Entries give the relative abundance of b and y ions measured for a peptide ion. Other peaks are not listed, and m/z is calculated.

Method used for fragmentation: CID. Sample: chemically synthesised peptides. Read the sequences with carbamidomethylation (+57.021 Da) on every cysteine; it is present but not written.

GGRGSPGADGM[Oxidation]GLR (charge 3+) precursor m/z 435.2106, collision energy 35
136.079 1 "b3^2"
144.605 1 "y2^2"
164.590 1 "b4^2"
173.116 1 "y3^2"
175.119 18 "y1"
208.106 1 "b5^2"
246.634 3 "y4^2"
256.632 14 "b6^2"
271.151 2 "b3"
275.144 15 "y5^2"
285.143 18 "b7^2"
288.203 4 "y2"
320.662 100 "b8^2"
332.658 1 "y6^2"
345.224 37 "y3"
368.176 12 "y7^2"
378.175 53 "b9^2"
396.687 1 "y8^2"
406.686 19 "b10^2"
415.205 21 "b5"
445.213 12 "y9^2"
488.729 1 "y10^2"
492.260 14 "y4"
508.714 5 "b12^2"
512.258 1 "b6"
517.240 1 "y11^2"
549.281 44 "y5"
565.256 32 "b13^2"
569.279 21 "b7"
595.291 1 "y12^2"
640.316 29 "b8"
664.308 40 "y6"
735.345 3 "y7"
755.343 8 "b9"
792.367 3 "y8"
812.365 1 "b10"
889.420 1 "y9"
1016.421 1 "b12"

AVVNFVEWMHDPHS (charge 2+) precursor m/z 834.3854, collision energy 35
243.109 2 "y2"
270.181 1 "b3"
340.162 41 "y3"
384.224 2 "b4"
455.187 5 "y7^2"
455.188 5 "y4"
519.709 1 "y8^2"
531.293 8 "b5"
569.243 1 "y9^2"
592.247 14 "y5"
607.295 1 "b10^2"
630.361 3 "b6"
642.777 2 "y10^2"
664.808 1 "b11^2"
699.798 13 "y11^2"
713.335 2 "b12^2"
723.288 14 "y6"
749.333 25 "y12^2"
759.404 7 "b7"
781.864 44 "b13^2"
909.367 21 "y7"
945.483 8 "b8"
1038.410 24 "y8"
1076.523 6 "b9"
1137.478 18 "y9"
1213.582 18 "b10"
1284.547 6 "y10"
1328.609 100 "b11"
1398.590 4 "y11"
1425.662 2 "b12"
1497.658 1 "y12"

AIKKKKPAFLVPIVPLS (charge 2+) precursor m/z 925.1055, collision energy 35
313.223 1 "b3"
316.187 8 "y3"
415.255 2 "y4"
433.303 1 "b8^2"
441.318 3 "b4"
506.837 1 "b9^2"
528.339 2 "y5"
563.379 1 "b10^2"
569.413 3 "b5"
612.913 5 "b11^2"
625.392 12 "y6"
661.440 3 "b12^2"
697.508 4 "b6"
717.982 12 "b13^2"
724.460 2 "y7"
767.516 100 "b14^2"
768.997 3 "y14^2"
794.561 1 "b7"
816.042 5 "b15^2"
833.045 1 "y15^2"
837.544 2 "y8"
865.598 2 "b8"
872.584 17 "b16^2"
889.587 2 "y16^2"
984.613 1 "y9"
1012.667 2 "b9"
1055.650 1 "y10"
1125.751 3 "b10"
1152.703 5 "y11"
1224.819 35 "b11"
1280.798 3 "y12"
1321.872 1 "b12"
1408.893 2 "y13"
1434.956 3 "b13"
1534.024 16 "b14"
1536.988 1 "y14"
1631.077 1 "b15"
1665.083 1 "y15"

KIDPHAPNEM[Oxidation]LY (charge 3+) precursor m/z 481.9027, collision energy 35
182.081 11 "y1"
242.186 1 "b2"
295.165 5 "y2"
296.166 1 "b5^2"
357.213 8 "b3"
380.211 1 "b7^2"
437.233 1 "b8^2"
442.201 1 "y3"
454.266 1 "b4"
495.721 1 "y8^2"
501.754 1 "b9^2"
544.247 10 "y9^2"
571.243 1 "y4"
575.271 20 "b10^2"
591.325 1 "b5"
601.761 1 "y10^2"
631.814 100 "b11^2"
658.303 1 "y11^2"
662.362 1 "b6"
685.286 1 "y5"
759.415 1 "b7"
782.339 2 "y6"
853.376 1 "y7"
1002.500 1 "b9"
1087.488 1 "y9"